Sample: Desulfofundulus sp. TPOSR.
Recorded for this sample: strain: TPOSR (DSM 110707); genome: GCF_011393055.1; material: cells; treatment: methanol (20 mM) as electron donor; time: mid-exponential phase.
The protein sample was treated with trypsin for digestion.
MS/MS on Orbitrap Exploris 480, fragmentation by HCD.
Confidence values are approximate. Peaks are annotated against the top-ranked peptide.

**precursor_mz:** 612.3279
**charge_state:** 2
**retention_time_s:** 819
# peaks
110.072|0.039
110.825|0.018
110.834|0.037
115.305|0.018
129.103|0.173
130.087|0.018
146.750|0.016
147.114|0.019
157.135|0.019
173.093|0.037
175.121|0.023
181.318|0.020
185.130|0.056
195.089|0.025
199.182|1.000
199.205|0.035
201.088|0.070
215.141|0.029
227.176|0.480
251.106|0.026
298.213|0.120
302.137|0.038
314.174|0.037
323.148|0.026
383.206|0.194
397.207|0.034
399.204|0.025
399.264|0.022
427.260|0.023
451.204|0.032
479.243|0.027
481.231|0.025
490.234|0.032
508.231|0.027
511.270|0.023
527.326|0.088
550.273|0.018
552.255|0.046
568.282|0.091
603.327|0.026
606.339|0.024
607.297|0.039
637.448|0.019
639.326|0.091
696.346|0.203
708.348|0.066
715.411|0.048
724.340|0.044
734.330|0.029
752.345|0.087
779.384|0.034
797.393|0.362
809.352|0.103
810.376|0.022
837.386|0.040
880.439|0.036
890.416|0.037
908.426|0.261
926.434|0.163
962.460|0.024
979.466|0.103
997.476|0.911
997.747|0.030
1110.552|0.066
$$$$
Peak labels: y4 = 383.206, y5 = 511.270, y6 = 568.282, y7 = 639.326, y8 = 696.346, y9 = 797.393, y9²⁺ = 399.204, y10 = 926.434, y11 = 997.476, y12 = 1110.552, b2 = 227.176, b3 = 298.213, b4 = 427.260, y9-H2O = 779.384, y10-H2O = 908.426, y11-H2O = 979.466, y11-H2O²⁺ = 490.234, a2 = 199.182, a4 = 399.264, p-H2O²⁺ = 603.327, int(IA-CO) = 157.135, int(AE-CO) = 173.093, int(IA) = 185.130, int(HG) = 195.089, int(AE) = 201.088, int(AET) = 302.137, int(IAE) = 314.174, int(GQH) = 323.148, imm(H) = 110.072
Candidates:
1. IIAETGAGQHGVA (prob. 99%)
Modifications: none | Precursor mass error: +8.7 ppm